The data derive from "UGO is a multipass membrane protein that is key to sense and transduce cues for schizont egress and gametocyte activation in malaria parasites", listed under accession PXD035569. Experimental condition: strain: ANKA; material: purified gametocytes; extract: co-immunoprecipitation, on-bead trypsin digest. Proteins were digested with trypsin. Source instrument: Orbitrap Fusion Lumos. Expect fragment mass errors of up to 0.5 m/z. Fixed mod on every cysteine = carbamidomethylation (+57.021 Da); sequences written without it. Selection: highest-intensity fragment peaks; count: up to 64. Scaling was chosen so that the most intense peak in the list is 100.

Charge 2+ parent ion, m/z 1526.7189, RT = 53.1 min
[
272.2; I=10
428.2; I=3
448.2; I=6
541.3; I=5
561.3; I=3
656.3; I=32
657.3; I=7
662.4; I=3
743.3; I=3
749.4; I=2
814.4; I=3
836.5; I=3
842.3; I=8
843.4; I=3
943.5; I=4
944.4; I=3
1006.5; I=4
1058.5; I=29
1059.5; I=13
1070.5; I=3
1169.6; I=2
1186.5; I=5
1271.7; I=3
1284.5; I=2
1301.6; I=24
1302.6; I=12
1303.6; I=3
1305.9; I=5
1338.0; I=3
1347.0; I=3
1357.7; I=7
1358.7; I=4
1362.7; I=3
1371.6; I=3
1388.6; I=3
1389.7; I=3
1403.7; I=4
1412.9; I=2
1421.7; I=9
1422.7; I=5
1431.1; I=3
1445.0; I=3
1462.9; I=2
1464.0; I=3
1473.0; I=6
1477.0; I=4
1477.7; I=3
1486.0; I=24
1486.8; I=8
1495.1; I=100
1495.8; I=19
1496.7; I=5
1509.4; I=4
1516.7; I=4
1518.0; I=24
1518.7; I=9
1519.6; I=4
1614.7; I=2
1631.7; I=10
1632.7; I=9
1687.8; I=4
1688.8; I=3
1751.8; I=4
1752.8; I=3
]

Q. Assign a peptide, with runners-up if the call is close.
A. RDGVLDSVTDQDSKDSTYSM[+15.9949]SSTLSLTK
ID confidence: high
Next best: none found

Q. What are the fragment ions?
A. 448.2 y4, 561.3 y5, 662.4 y6, 749.4 y7, 836.5 y8, 1070.5 y10, 1421.7 y13, 1751.8 y16, 1362.7 y25 2+, 272.2 b2, 428.2 b4, 541.3 b5, 656.3 b6, 743.3 b7, 842.3 b8, 943.5 b9, 1058.5 b10, 1186.5 b11, 1301.6 b12, 1388.6 b13, 1516.7 b14, 1631.7 b15, 1403.7 y13-H2O, 1169.6 b11-NH3, 1284.5 b12-NH3, 1371.6 b13-NH3, 1614.7 b15-NH3, 814.4 a8, 1518.0 precursor-H2O 2+, 657.3 b6 isotope, 843.4 b8 isotope, 944.4 b9 isotope, 1059.5 b10 isotope, 1302.6 b12 isotope, 1389.7 b13 isotope, 1422.7 y13 isotope, 1632.7 b15 isotope, 1752.8 y16 isotope

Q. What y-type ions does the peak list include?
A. y4, y5, y6, y7, y8, y10, y13, y16 and y25.

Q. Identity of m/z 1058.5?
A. That's b10 at m/z 1058.5, in other words the first 10 residues (RDGVLDSVTD), charge 1+.

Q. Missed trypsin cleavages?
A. Missed cleavages: 2; C-terminal to R1 and K14.